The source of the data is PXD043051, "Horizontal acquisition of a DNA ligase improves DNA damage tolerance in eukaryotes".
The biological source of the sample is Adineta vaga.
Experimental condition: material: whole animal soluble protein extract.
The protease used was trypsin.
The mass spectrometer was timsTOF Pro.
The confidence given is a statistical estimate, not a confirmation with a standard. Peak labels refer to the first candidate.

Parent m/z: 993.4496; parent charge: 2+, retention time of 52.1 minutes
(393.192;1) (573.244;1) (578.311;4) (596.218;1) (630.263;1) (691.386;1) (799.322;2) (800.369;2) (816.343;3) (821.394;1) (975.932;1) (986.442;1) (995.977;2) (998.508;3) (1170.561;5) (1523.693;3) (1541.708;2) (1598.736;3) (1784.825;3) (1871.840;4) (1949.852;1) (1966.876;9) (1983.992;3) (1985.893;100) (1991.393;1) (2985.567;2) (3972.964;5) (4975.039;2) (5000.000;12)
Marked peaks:
ion	m/z
y8+	998.508
y10+	1170.561
y13+	1541.708
y14+	1598.736
y15+	1784.825
y16+	1871.840
b5+	573.244
b6+	630.263
b7+	816.343
y13-H2O+	1523.693
b7-NH3+	799.322
prec+	1985.893
Peptide call: NSWGQGWGDQGYIKM[+15.9949]SR
Assignment confidence: very strong, 99%
Modified residues: oxidation on M15; Monoisotopic mass: 1984.8850 Da; Share of listed intensity explained: 73%; Bonds covered: 8 of 16; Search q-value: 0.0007; Measured neutral mass: 1984.885 Da